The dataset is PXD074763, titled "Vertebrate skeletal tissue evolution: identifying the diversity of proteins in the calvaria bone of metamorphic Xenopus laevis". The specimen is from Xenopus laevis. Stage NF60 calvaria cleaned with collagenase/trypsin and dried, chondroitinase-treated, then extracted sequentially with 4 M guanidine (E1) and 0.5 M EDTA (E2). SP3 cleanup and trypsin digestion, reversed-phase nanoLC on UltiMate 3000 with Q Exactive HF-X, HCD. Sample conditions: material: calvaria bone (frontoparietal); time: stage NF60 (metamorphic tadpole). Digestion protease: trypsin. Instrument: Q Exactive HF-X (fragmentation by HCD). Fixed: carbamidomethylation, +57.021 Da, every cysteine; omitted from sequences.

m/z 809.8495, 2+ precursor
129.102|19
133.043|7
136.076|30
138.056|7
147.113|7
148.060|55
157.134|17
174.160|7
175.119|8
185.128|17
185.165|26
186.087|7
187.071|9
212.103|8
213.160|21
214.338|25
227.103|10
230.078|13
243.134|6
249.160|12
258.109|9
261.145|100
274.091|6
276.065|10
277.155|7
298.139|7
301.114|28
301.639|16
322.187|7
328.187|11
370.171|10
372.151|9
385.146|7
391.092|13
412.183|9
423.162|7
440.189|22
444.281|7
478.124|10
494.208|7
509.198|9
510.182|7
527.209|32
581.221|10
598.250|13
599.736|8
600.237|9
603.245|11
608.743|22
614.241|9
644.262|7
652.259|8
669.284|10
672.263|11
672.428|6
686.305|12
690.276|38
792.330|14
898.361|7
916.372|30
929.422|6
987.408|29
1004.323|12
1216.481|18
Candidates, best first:
1) IVDCDSPEANDAALE 99%
PTMs: only the fixed ones; Chemical formula: C65H103N17O29S; Calculated mass: 1617.6828 Da; Error: +1.0 ppm; Share of listed intensity explained: 63%; Observed mass: 1617.684 Da; Peptide ends: one end was not made by the enzyme
Peak identities: 133.043 -> imm C(cam), 148.060 -> y1+, 157.134 -> internal-AL-CO, 185.128 -> internal-AL, 185.165 -> a2+, 186.087 -> internal-AN, 187.071 -> internal-DA, 213.160 -> b2+, 227.103 -> internal-PE, 230.078 -> internal-ND, 243.134 -> y2-H2O+, 258.109 -> internal-DAA, 261.145 -> y2+, 276.065 -> internal-DC, 298.139 -> internal-PEA, 301.114 -> internal-AND, 328.187 -> b3+, 372.151 -> internal-ANDA, 391.092 -> internal-DCD, 412.183 -> internal-PEAN, 478.124 -> internal-DCDS, 527.209 -> internal-PEAND, 598.250 -> internal-PEANDA, 603.245 -> b5+, 672.263 -> b6-H2O+, 686.305 -> y7-NH3+, 690.276 -> b6+, 898.361 -> b8-H2O+, 916.372 -> b8+, 929.422 -> y9+, 987.408 -> b9+, 1216.481 -> b11+